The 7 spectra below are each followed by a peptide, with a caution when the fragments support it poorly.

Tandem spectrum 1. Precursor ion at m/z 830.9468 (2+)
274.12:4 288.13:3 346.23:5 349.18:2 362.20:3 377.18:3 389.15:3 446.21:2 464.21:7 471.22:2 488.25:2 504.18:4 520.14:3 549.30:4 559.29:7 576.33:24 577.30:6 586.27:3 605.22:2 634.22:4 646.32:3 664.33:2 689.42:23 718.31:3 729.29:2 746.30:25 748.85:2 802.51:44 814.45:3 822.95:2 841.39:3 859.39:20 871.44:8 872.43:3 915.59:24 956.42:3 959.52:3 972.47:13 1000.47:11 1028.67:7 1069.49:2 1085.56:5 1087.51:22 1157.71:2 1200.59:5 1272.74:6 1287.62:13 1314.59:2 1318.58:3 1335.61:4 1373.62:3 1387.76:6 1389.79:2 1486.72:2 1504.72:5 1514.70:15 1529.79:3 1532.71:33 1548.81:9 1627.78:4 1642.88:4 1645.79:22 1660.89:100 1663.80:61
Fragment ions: {"362.20": "y3 +NTK", "576.33": "y4 +K(hib)", "689.42": "y5 +I", "802.51": "y6 +L", "915.59": "y7 +I", "1028.67": "y8 +L", "1157.71": "y9 +E", "1272.74": "y10 +D", "1387.76": "y11 +D", "274.12": "b2 +IC(cam)", "389.15": "b3 +D", "504.18": "b4 +D", "746.30": "b6 +EL", "859.39": "b7 +I", "972.47": "b8 +L", "1085.56": "b9 +I", "1529.79": "y12-H2O", "718.31": "a6", "1660.89": "prec"}
Likeliest peptide: IC(cam)DDELILIK(hib)NTK
How sure: probable
Share of listed intensity explained: 51%
Bonds covered: 9 of 12
Neutral mass: 1659.879 Da
Order not fixed by the main ion series: I1-C2, N11-K13

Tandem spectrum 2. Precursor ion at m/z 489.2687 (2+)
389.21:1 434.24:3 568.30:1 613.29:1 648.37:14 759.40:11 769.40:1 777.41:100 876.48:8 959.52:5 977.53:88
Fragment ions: {"434.24": "y3 +TWK", "648.37": "y4 +K(hib)", "777.41": "y5 +E", "389.21": "y5^2", "876.48": "y6 +V", "759.40": "y5-H2O", "977.53": "prec"}
Likeliest peptide: TVEK(hib)TWK
How sure: probable
Share of listed intensity explained: 96%
Bonds covered: 4 of 6
Neutral mass: 976.523 Da
Order not fixed by the main ion series: T5-K7

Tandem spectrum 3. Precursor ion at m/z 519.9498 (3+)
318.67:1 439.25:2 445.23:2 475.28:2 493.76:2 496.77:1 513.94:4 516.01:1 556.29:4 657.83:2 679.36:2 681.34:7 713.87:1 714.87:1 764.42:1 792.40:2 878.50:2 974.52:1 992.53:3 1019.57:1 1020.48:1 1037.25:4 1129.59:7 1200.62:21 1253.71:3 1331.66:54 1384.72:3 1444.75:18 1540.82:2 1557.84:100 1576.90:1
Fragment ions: {"764.42": "y5", "439.25": "y6^2 +I", "992.53": "y7 +D", "496.77": "y7^2", "1129.59": "y8 +H", "1200.62": "y9 +A", "1331.66": "y10 +M", "1444.75": "y11 +L", "681.34": "b6", "974.52": "y7-H2O", "556.29": "y8-H2O^2", "657.83": "y10-NH3^2", "713.87": "y11-H2O^2", "513.94": "prec-H2O^3", "1557.84": "prec"}
Likeliest peptide: ILMAHDIHTK(hib)HR
How sure: likely
Neutral mass: 1556.828 Da

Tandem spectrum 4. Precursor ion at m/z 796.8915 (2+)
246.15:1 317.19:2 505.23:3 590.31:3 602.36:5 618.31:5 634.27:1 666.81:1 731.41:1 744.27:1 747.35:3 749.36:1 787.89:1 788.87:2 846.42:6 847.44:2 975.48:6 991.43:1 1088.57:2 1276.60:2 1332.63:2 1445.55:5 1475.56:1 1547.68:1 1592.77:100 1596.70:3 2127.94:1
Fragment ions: {"246.15": "y2 +AR", "317.19": "y3 +A", "602.36": "y5 +AK(hib)", "731.41": "y6 +E", "846.42": "y7 +D", "975.48": "y8 +E", "1088.57": "y9 +L", "1332.63": "y11 +DE", "666.81": "y11^2", "505.23": "b4", "618.31": "b5 +L", "747.35": "b6 +E", "991.43": "b8 +DE", "1276.60": "b10 +AK(hib)", "787.89": "prec-H2O^2", "1592.77": "prec"}
Likeliest peptide: FLDELEDEAK(hib)AAR
How sure: probable
Share of listed intensity explained: 87%
Bonds covered: 8 of 12
Neutral mass: 1591.768 Da
Order not fixed by the main ion series: F1-L2, D3-E4, A9-K10, A12-R13

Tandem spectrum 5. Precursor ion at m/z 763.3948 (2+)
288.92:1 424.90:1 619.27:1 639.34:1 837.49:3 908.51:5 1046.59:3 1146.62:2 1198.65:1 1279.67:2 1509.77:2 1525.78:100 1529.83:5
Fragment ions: {"837.49": "y6", "908.51": "y7 +A", "1146.62": "y9 +TH", "639.34": "y10^2 +M", "1525.78": "prec"}
Likeliest peptide: TFMTHATK(hib)AIYR
How sure: unlikely
Neutral mass: 1524.775 Da

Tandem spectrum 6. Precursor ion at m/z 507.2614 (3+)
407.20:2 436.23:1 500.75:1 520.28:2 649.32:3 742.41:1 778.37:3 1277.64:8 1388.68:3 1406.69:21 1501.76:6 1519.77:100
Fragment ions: {"407.20": "y3 +MEK", "520.28": "y4 +L", "649.32": "y5 +E", "778.37": "y6 +E", "1277.64": "y9 +REK(hib)", "1406.69": "y10 +E", "742.41": "b5", "436.23": "b6^2 +E", "500.75": "b7^2 +E", "1388.68": "y10-H2O", "1519.77": "prec"}
Likeliest peptide: IEREK(hib)EELMEK
How sure: likely
Neutral mass: 1518.762 Da

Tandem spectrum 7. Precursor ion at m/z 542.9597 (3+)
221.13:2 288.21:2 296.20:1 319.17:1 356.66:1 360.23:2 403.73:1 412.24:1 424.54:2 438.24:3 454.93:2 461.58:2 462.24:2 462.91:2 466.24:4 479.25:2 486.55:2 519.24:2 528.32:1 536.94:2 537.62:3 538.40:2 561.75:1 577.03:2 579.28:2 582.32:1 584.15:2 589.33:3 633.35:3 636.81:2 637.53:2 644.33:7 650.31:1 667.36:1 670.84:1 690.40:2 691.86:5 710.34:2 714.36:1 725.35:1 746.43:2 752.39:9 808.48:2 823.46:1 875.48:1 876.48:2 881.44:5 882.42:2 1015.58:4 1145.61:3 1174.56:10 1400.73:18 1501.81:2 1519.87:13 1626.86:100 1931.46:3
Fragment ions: {"288.21": "y2 +LR", "589.33": "y4 +DK(cm)", "752.39": "y5 +Y", "881.44": "y6 +E", "667.36": "y10^2", "633.35": "b5", "746.43": "b6 +I", "875.48": "b7 +E", "438.24": "b7^2", "1626.86": "prec"}
Likeliest peptide: HRPELIEYDK(cm)LR
How sure: possible
Neutral mass: 1625.857 Da

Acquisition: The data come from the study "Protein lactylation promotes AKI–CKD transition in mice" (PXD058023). Origin (species): Mus musculus. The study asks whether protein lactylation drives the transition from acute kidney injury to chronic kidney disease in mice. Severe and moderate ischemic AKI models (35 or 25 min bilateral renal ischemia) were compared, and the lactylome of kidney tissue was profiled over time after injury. The protease used was trypsin. Acquisition instrument: timsTOF Pro. Processing: isotope clusters collapsed and converted to charge 1; other peaks left as measured.